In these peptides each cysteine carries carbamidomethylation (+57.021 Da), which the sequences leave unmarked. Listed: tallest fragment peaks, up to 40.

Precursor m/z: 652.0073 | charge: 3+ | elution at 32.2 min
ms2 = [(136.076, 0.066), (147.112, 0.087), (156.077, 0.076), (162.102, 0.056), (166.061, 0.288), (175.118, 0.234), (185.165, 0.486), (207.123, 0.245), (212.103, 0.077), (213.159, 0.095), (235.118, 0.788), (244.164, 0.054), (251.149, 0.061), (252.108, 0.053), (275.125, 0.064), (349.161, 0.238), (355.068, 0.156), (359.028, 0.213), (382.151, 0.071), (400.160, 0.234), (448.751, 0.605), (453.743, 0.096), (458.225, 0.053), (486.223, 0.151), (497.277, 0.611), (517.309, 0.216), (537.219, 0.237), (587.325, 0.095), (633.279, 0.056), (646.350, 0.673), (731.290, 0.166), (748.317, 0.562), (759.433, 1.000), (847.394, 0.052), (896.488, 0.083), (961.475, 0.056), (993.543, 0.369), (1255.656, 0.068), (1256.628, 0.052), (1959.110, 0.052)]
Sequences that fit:
* LVPNHHFDPHLEASALR selected as M+1, 90%
PTMs: none
Monoisotopic mass: 1952.0017 Da
Backbone bonds with an ion: 7 of 16
Source protein: Neurobeachin-like protein 2 (NBEAL2, Q6ZNJ1)
Residues: 1842-1858
Taxon: Homo sapiens
Measured neutral mass: 1953.000 Da (M+1 peak)
Stretches of unproven order: L1-V2, P3-D8, A13-L16
Fragment ions:
175.118,y1+
517.309,y5+
646.350,y6+
759.433,y7+
896.488,y8+
448.751,y8++
993.543,y9+
497.277,y9++
213.159,b2+
185.165,a2+
207.123,int. PH-CO
212.103,int. PN
235.118,int. PH
251.149,int. HL
252.108,int. NH
275.125,int. HH
349.161,int. PNH
400.160,int. HFD
486.223,int. PNHH
537.219,int. HHFD
748.317,int. PNHHFD

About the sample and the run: The analysed material came from Homo sapiens. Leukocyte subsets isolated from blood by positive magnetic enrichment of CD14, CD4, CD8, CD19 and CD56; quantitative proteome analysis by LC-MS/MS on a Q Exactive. Sample conditions: clinical group: rheumatoid arthritis; material: CD56+ NK cells; treatment: tocilizumab; time: 4 months; method: LC-MS/MS Q Exactive. The proteins were cleaved with trypsin. Note that fragmentation was by HCD.